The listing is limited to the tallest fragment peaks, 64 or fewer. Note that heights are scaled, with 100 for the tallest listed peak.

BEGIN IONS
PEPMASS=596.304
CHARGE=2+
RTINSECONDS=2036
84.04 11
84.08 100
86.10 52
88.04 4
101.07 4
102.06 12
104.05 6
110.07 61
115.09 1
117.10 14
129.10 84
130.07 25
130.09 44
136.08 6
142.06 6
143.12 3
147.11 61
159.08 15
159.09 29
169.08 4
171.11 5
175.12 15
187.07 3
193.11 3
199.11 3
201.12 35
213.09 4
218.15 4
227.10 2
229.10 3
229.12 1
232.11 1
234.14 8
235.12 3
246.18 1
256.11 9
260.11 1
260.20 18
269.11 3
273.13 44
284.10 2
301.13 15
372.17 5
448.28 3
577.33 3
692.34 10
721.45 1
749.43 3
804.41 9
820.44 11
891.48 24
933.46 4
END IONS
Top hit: NWAKDESTLK
Est. probability: 99%
Mods: none
Theoretical neutral mass: 1190.5932 Da
Share of listed intensity explained: 66%
Cleavages seen: 6 of 9
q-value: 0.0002
Neutral mass: 1190.593 Da
Order not fixed by the main ion series: N1-W2, D5-E6, S7-T8
Fragment ions: 147.11 [y1] | 260.20 [y2] | 448.28 [y4] | 692.34 [y6] | 820.44 [y7] | 891.48 [y8] | 301.13 [b2] | 372.17 [b3] | 129.10 [y1-H2O] | 130.09 [y1-NH3] | 284.10 [b2-NH3] | 273.13 [a2] | 84.04 [imm E-H2O] | 84.08 [imm K-NH3] | 86.10 [imm L/I] | 88.04 [imm D] | 102.06 [imm E] | 159.09 [imm W]

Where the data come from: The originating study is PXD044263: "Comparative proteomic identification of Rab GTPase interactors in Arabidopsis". Species of origin: Arabidopsis thaliana. Recorded for this sample: strain: Col-0; material: roots; treatment: naphthyl acetic acid; dose: 5 µM; time: 3 days after treatment (17 days growth); medium: 0.3x Murashige and Skoog, 1% sucrose, liquid; extract: anti-GFP co-immunoprecipitation of crosslinked microsomes. The digesting enzyme was trypsin. Analysis was carried out on Q Exactive.